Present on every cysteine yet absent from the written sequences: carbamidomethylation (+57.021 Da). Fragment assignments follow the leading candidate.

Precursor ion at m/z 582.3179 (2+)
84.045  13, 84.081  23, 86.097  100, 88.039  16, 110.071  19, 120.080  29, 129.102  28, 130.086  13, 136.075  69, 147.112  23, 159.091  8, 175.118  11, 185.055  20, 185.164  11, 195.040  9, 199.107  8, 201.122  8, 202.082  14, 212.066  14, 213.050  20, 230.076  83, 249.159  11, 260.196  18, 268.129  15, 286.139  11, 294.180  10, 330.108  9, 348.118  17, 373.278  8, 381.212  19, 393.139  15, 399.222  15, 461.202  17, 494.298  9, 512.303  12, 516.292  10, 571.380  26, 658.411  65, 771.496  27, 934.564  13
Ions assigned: 84.081: Imm-K-NH3, 86.097: Imm-L/I, 88.039: a1, 129.102: y1-H2O, 130.086: y1-NH3, 136.075: Imm-Y, 147.112: y1, 199.107: internal PT, 201.122: internal IS, 202.082: a2, 212.066: b2-H2O, 213.050: b2-NH3, 230.076: b2, 260.196: y2, 268.129: internal SPT-H2O, 286.139: internal SPT, 373.278: y3, 393.139: b3, 399.222: internal ISPT, 516.292: y9-NH3²⁺, 571.380: y5, 658.411: y6, 771.496: y7, 934.564: y8
Candidate: DNYISPTILK
Confidence in the match: 0.99
Formula: C53H86N12O17 | Calculated mass: 1162.6234 Da | Backbone bonds with an ion: 7 of 9 | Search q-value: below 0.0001

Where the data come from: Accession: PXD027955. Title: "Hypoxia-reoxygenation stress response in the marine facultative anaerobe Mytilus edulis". Taxonomy: Mytilus edulis. Sample details: material: digestive gland mitochondria; extract: phosphoprotein enrichment; treatment: normoxic control. Protease: trypsin. The instrument used was Q Exactive.